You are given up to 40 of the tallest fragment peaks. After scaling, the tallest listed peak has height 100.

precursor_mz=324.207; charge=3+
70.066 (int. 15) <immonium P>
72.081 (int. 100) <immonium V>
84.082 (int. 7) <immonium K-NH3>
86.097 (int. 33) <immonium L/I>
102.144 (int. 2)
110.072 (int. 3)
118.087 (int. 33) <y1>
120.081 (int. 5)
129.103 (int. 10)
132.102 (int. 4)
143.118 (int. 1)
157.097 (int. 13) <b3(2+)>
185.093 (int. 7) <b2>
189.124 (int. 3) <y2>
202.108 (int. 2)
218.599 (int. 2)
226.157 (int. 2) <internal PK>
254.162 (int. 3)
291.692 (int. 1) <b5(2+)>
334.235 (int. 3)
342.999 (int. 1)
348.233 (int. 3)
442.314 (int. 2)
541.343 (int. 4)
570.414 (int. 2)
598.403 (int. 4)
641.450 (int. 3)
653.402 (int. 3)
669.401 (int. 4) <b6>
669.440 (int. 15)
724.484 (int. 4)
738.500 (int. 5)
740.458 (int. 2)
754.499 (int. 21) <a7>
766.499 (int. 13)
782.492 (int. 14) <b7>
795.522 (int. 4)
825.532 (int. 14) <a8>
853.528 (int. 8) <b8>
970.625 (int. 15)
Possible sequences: {"SPKLRSIAV": "fairly high"}
Molecular formula: C43H79N13O12
Matched intensity: 70%
Bond coverage: 6 of 8
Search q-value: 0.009
From protein: Testis-expressed protein 264 (TEX264, Q9Y6I9)
Species: Homo sapiens
Measured neutral mass: 969.599 Da

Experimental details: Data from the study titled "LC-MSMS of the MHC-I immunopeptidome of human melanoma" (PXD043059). The biological source of the sample is Homo sapiens. Sample details: extract: MHC class I immunoprecipitated peptides. The peptides were not produced by a protease digestion step. Run on orbitrap.